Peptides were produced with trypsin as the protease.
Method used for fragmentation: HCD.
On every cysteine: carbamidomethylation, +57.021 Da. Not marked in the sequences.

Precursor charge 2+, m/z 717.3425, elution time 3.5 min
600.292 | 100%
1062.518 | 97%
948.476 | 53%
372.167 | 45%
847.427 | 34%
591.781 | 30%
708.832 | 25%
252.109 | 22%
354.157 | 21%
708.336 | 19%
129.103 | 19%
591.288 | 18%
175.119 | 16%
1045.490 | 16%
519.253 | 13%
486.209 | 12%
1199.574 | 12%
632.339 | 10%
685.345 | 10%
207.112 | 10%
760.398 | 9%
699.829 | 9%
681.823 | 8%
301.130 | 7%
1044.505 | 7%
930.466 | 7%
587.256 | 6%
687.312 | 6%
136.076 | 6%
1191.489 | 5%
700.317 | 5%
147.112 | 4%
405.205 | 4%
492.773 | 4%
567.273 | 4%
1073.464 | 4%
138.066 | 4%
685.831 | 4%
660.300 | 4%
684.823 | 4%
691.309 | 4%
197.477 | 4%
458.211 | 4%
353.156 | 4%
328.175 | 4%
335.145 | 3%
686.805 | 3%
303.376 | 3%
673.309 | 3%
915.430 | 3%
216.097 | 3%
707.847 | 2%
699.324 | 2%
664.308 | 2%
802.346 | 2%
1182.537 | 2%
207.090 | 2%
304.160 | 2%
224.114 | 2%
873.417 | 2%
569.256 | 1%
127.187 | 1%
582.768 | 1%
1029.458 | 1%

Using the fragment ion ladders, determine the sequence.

The neutral mass of the precursor (m/z 717.3425, 2+) is 1432.670 Da.

The y series goes from the C-terminus, and its starting value is water plus a proton (19.018):
y1 175.119: +156.101 = R
y2 304.160: +129.041 = E
y3 405.205: +101.045 = T
y4 519.253: +114.048 = N
y5 632.339: +113.086 = L/I
y6 760.398: +128.059 = Q
y7 847.427: +87.029 = S
y8 948.476: +101.049 = T
y9 1062.518: +114.042 = N
y10 1199.574: +137.056 = H
From the final y ion to the full peptide (MH+): 234.10 = a mass that would fit A + Y, or F + S, or H + P

b ions, from the N-terminus, starting at a proton (1.007):
b? 372.167: +371.160 = a stretch of undetermined residues
b? 486.209: +114.042 = N
b? 587.256: +101.047 = T
b? 802.346: +215.090 = a mass that would fit N + T, or Q + S
b? 915.430: +113.084 = L/I

Putting the steps together: (234.10 Da)HNTSQLNTER. This is not a full sequence. L is written for L/I.

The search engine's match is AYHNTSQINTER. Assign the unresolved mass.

234.10 Da is AY, whose residues add up to 234.100.
Peptide mass: 1432.670 Da (calculated).

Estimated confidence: 99%
Assigned peaks: Imm-Y at 136.076 | y1 at 175.119 | a2 at 207.112 | internal NT at 216.097 | internal HN-CO at 224.114 | internal HN at 252.109 | internal YH at 301.130 | y2 at 304.160 | internal HNT-H2O at 335.145 | internal HNT at 353.156 | b3-H2O at 354.157 | b3 at 372.167 | y3 at 405.205 | a4 at 458.211 | b4 at 486.209 | y4 at 519.253 | b5 at 587.256 | y10-H2O++ at 591.288 | y10-NH3++ at 591.781 | y10++ at 600.292 | y5 at 632.339 | y11-NH3++ at 673.309 | y11++ at 681.823 | prec-H2O++ at 708.336 | prec-NH3++ at 708.832 | y6 at 760.398 | b7 at 802.346 | y7 at 847.427 | b8 at 915.430 | y8-H2O at 930.466 | y8 at 948.476 | y9-H2O at 1044.505 | y9-NH3 at 1045.490 | y9 at 1062.518 | y10-NH3 at 1182.537 | y10 at 1199.574